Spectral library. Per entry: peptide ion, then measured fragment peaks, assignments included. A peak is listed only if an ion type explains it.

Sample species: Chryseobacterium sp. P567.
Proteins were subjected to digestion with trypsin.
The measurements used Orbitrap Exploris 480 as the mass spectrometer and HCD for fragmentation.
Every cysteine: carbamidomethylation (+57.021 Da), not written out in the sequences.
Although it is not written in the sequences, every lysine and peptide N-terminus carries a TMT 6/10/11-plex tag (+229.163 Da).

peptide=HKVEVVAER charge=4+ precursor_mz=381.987
<peaks>
{110.071, 10} "immonium H"
{112.087, 16} "immonium R-NH3"
{143.118, 21} "VA-CO internal"
{158.092, 42} "y1-NH3"
{171.113, 26} "VA internal"
{171.149, 17} "VV-CO internal"
{173.092, 41} "AE-CO internal"
{175.119, 279} "y1"
{184.118, 313} "b1(2+)"
{199.144, 12} "VV internal"
{201.087, 47} "AE internal"
{201.123, 36} "VE-CO internal"
{229.118, 19} "VE internal"
{230.170, 303} "whole tag"
{237.637, 15} "y4(2+)"
{242.167, 59} "b2(3+)"
{275.190, 47} "b3(3+)"
{286.151, 13} "y2-H2O"
{287.135, 48} "y2-NH3"
{304.162, 81} "y2"
{318.204, 133} "b4(3+)"
{339.234, 22} "a1"
{351.227, 11} "b5(3+)"
{358.172, 59} "y3-NH3"
{362.747, 777} "b2(2+)"
{367.229, 92} "b1"
{375.199, 517} "y3"
{412.282, 310} "b3(2+)"
{457.240, 17} "y4-NH3"
{474.267, 374} "y4"
{476.803, 999} "b4(2+)"
{517.333, 16} "b5-H2O(2+)"
{526.337, 146} "b5(2+)"
{567.360, 16} "b6-NH3(2+)"
{573.335, 131} "y5"
{575.870, 10} "b6(2+)"
{586.376, 13} "KVE internal"
{684.367, 42} "y6-H2O"
{702.377, 72} "y6"
</peaks>
Reliability: very strong, 99%

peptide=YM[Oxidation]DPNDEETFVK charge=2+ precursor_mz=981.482
<peaks>
{120.081, 48} "immonium F"
{230.170, 746} "whole tag"
{327.130, 40} "DPN internal"
{365.239, 652} "a1"
{376.275, 587} "y1"
{393.234, 286} "b1"
{475.344, 266} "y2"
{476.269, 100} "b2-CH4SO"
{540.269, 66} "b2"
{585.214, 31} "PNDEE internal"
{591.297, 999} "b3-CH4SO"
{622.412, 159} "y3"
{655.295, 468} "b3"
{723.459, 144} "y4"
{802.396, 33} "b5-CH4SO"
{852.510, 94} "y5"
{917.420, 145} "b6-CH4SO"
{918.421, 167} "b6-CH4SO iso1"
{949.484, 242} "p-CH4SO(2+)"
{963.536, 29} "y6-H2O"
{972.976, 132} "p-NH3(2+)"
{1046.468, 42} "b7-CH4SO"
{1096.577, 37} "y7"
{1097.571, 43} "y7 iso1"
{1175.504, 29} "b8-CH4SO"
{1210.605, 34} "y8"
{1211.612, 48} "y8 iso1"
{1307.665, 462} "y9"
{1522.696, 50} "b11-CH4SO"
{1523.686, 55} "b11-CH4SO iso1"
</peaks>
Reliability: very strong, 99%

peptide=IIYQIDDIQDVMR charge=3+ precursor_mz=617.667
<peaks>
{112.087, 14} "immonium R-NH3"
{136.076, 662} "immonium Y"
{158.092, 41} "y1-NH3"
{175.119, 264} "y1"
{201.123, 78} "ID-CO internal"
{203.067, 14} "DD-CO internal"
{203.121, 13} "y3(2+)"
{214.155, 17} "QI-CO internal"
{215.102, 14} "DV internal"
{229.118, 65} "ID internal"
{230.170, 111} "whole tag"
{231.061, 32} "DD internal"
{231.116, 11} "VM internal"
{242.149, 34} "QI internal"
{244.093, 84} "QD internal"
{289.133, 68} "y2-NH3"
{292.129, 63} "YQ internal"
{306.159, 111} "y2"
{315.259, 120} "a1"
{315.655, 32} "y5-H2O(2+)"
{343.161, 62} "QDV internal"
{343.254, 383} "b1"
{344.145, 75} "IDD internal"
{357.176, 50} "QID internal"
{388.201, 17} "y3-NH3"
{405.228, 291} "y3"
{428.343, 73} "a2"
{456.338, 999} "b2"
{472.205, 35} "QIDD internal"
{503.225, 19} "y4-NH3"
{520.254, 258} "y4"
{591.407, 82} "a3"
{619.401, 713} "b3"
{630.304, 43} "y5-H2O"
{631.286, 106} "y5-NH3"
{648.313, 429} "y5"
{719.465, 128} "a4"
{744.373, 11} "y6-NH3"
{747.460, 688} "b4"
{761.397, 284} "y6"
{843.517, 15} "b5-NH3"
{859.402, 16} "y7-NH3"
{860.541, 37} "b5"
{876.423, 268} "y7"
{958.543, 11} "b6-NH3"
{973.436, 24} "y8-H2O"
{974.427, 36} "y8-NH3"
{975.571, 39} "b6"
{991.450, 430} "y8"
{1073.570, 41} "b7-NH3"
{1090.597, 170} "b7"
{1104.535, 134} "y9"
{1215.574, 13} "y10-NH3"
</peaks>
Reliability: very strong, 99%

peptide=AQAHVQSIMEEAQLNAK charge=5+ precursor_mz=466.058
<peaks>
{110.071, 286} "immonium H"
{183.076, 123} "EA-H2O internal"
{198.087, 45} "QS-H2O internal"
{200.103, 283} "QA internal"
{201.087, 32} "EA internal"
{216.098, 40} "QS internal"
{224.160, 42} "y2(2+)"
{228.134, 63} "VQ internal"
{230.170, 263} "whole tag"
{231.097, 55} "EE-CO internal"
{233.095, 103} "ME-CO internal"
{241.082, 95} "EE-H2O internal"
{259.092, 123} "EE internal"
{261.090, 189} "ME internal"
{297.154, 55} "VQS-H2O internal"
{311.135, 126} "EAQ-H2O internal"
{312.119, 111} "EEA-H2O internal"
{315.166, 28} "VQS internal"
{319.184, 995} "b4(2+)"
{329.146, 131} "EAQ internal"
{330.129, 56} "EEA internal"
{368.719, 447} "b5(2+)"
{376.275, 835} "y1"
{390.133, 135} "MEE internal"
{429.266, 68} "b2"
{432.748, 868} "b6(2+)"
{447.313, 843} "y2"
{458.188, 34} "EEAQ internal"
{461.169, 58} "MEEA internal"
{472.310, 28} "a3"
{476.264, 999} "b7(2+)"
{500.302, 270} "b3"
{523.800, 558} "b8-H2O(2+)"
{532.806, 280} "b8(2+)"
{544.329, 399} "y3-NH3"
{561.355, 748} "y3"
{598.326, 215} "b9(2+)"
{609.368, 42} "a4"
{637.361, 367} "b4"
{657.413, 183} "y4-NH3"
{662.847, 270} "b10(2+)"
{674.439, 356} "y4"
{718.365, 36} "b11-H2O(2+)"
{727.368, 219} "b11(2+)"
{736.430, 223} "b5"
{762.884, 36} "b12(2+)"
{785.472, 61} "y5-NH3"
{802.497, 63} "y5"
{856.507, 30} "y6-NH3"
{864.486, 41} "b6"
{873.534, 47} "y6"
</peaks>
Reliability: very strong, 99%